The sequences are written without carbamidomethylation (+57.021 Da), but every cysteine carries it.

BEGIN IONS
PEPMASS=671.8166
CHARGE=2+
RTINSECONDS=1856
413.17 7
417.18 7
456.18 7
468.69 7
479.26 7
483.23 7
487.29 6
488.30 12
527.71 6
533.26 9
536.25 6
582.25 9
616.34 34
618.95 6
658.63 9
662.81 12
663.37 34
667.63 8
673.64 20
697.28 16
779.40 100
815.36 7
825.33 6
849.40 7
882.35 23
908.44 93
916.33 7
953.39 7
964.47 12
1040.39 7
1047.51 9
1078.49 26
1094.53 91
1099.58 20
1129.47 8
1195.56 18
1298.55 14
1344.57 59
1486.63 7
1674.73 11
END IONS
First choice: FTWEYEQALR (0.99)
Molecular formula: C63H87N15O18; Theoretical neutral mass: 1341.6354 Da; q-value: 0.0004
Peak identities: 779.40 [y6+]; 908.44 [y7+]; 1094.53 [y8+]; 616.34 [y5+]; 1195.56 [y9+]; 662.81 [prec-H2O++]; 417.18 [b3-H2O+]; 487.29 [y4+]

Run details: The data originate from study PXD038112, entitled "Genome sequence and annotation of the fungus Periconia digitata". In terms of species, the sample is from Periconia digitata. Experimental condition: strain: Y3 (CNCM I-4278); material: mycelium. Proteolysis: trypsin. MS/MS acquired on timsTOF Pro.